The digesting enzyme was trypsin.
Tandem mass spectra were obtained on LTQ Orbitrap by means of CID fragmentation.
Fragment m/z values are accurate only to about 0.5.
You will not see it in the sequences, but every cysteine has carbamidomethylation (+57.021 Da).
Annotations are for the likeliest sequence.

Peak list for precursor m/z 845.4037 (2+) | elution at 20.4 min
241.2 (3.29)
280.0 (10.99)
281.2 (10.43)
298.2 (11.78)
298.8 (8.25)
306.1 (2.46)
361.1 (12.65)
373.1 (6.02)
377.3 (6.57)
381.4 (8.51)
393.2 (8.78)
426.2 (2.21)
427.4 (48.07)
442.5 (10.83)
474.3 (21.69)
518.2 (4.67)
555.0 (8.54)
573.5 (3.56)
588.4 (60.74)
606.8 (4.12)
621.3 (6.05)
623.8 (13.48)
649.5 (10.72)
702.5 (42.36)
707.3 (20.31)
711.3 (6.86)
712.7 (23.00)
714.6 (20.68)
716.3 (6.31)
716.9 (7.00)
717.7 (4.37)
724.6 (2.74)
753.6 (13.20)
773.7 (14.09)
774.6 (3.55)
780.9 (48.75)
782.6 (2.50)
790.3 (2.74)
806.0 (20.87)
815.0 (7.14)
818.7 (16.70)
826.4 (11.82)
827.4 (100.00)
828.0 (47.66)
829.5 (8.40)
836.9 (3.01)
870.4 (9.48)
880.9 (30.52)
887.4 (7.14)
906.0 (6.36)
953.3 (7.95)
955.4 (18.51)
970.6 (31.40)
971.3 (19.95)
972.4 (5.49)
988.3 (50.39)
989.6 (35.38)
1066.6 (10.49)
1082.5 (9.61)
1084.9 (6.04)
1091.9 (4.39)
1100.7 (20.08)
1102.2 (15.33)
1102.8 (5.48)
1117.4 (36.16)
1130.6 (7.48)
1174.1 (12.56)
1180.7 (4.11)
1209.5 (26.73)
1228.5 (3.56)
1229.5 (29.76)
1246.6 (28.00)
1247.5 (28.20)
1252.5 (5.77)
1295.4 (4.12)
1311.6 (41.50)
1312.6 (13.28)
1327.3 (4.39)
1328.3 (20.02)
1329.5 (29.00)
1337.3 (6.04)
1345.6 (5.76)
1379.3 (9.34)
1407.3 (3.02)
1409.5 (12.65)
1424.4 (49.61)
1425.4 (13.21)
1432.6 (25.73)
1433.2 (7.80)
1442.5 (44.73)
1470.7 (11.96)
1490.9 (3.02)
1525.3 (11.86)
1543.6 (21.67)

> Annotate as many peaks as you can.
588.4 (y5), 988.3 (b9 or y9), 780.9 (y14²⁺), 1442.5 (b13), 702.5 (y6), 1311.6 (b12-H2O), 1117.4 (y10), 1229.5 (y11-NH3), 1329.5 (b12), 1246.6 (y11), 1432.6 (y13), 474.3 (y4), 1543.6 (b14), 971.3 (b9-NH3), 1102.2 (b10), 623.8 (y11²⁺), 1312.6 (b12-H2O M+1), 361.1 (y3), 298.2 (b3-NH3), 870.4 (y8-NH3), 555.0 (b5-H2O), 887.4 (y8), 716.9 (y13²⁺), 972.4 (b9-NH3 M+1), 1228.5 (y11-H2O), 241.2 (b2-NH3), 426.2 (b4-H2O)

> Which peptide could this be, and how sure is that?
EQGEEETNANNLITK
Confidence in the match: 99%